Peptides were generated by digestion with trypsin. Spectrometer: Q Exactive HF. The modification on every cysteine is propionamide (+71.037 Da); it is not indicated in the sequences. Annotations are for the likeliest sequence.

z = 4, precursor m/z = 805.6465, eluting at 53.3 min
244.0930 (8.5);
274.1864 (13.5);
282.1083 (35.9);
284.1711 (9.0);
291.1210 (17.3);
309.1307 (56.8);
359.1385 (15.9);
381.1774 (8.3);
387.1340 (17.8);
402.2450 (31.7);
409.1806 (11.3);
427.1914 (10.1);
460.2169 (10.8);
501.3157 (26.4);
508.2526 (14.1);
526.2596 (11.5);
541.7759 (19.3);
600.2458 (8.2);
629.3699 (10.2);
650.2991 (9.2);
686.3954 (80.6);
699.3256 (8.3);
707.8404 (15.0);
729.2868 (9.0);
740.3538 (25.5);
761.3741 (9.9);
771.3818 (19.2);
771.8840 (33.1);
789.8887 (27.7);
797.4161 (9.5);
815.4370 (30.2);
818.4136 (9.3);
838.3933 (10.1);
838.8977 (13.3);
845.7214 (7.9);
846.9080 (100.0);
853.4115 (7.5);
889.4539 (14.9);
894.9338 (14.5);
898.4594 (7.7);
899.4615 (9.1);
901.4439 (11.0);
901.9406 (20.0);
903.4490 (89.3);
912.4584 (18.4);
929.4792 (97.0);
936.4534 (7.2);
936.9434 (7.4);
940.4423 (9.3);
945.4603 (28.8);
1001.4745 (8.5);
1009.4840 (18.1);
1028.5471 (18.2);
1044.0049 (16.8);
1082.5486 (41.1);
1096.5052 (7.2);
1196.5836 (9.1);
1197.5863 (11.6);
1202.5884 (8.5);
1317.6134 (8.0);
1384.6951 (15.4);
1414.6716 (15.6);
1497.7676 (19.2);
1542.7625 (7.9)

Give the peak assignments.
y2 +VR 274.1864; y3 +Q 402.2450; y4 +V 501.3157; y5 +Q 629.3699; y6 +G 686.3954; y7 +E 815.4370; y8 +N 929.4792; y9 +V 1028.5471; y10 +C 1202.5884; y11 +D 1317.6134; y12 +P 1414.6716; y12^2+ 707.8404; b3 +NGH 309.1307; b13^2+ 740.3538; b14^2+ +V 789.8887; b15^2+ +N 846.9080; b16^2+ +L 903.4490; b18^2+ +PD 1009.4840; b19^2+ +C 1096.5052; y7-18 797.4161; y8-17 912.4584; y11-18^2+ 650.2991; y12-17^2+ 699.3256; b3-18 291.1210; b15-17^2+ 838.3933; b16-17^2+ 894.9338; internal EN 244.0930; internal PDC 387.1340; internal PDCVN 600.2458; internal PDCVNE 729.2868; b15-17^2+ iso1 838.8977

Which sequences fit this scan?
NGHPVAENFRVEEVNLPDCVNEGQVQVR 0.99
Further peaks fit a co-eluting peptide: GGPGSAVSPYPTFNPSSDVEALHK (3+), giving y2 284.1711; b6 427.1914; b7 526.2596; y8 898.4594; y10 1082.5486; y11 1196.5836